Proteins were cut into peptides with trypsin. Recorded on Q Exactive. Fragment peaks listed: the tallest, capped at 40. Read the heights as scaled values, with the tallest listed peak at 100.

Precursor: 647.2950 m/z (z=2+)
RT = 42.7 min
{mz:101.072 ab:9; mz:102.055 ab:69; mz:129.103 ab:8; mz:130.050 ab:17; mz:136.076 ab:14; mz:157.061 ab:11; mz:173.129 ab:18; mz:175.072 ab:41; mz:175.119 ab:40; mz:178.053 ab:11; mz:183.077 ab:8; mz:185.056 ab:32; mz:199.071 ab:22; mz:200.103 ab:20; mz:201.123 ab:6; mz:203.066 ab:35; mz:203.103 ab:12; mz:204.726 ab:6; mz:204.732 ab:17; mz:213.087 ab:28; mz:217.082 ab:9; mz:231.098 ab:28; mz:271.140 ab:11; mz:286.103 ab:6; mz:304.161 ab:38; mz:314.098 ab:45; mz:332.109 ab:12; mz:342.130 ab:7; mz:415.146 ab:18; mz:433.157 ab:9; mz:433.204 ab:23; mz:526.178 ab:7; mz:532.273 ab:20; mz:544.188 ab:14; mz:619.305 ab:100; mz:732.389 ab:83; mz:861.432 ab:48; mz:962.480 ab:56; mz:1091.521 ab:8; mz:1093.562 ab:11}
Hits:
#1 DSETELSVEER, secure, 99%
Calculated mass: 1292.5732 Da
Intensity explained: 83%
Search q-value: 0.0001
Stretches of unproven order: D1-S2
Assigned peaks: y5 619.305, y6 732.389, Imm-E 102.055, y8 962.480, y7 861.432, b3-H2O 314.098, a2 175.072, y1 175.119, y2 304.161, b2 203.066, b2-H2O 185.056, int. ET 231.098, int. ET-H2O 213.087, y3 433.204, int. SE-H2O 199.071, y4 532.273, b4-H2O 415.146, int. LS-CO 173.129, b5-H2O 544.188, b3 332.109, int. ET-CO 203.103, b4 433.157, int. SE 217.082, y9 1091.521, int. LS 201.123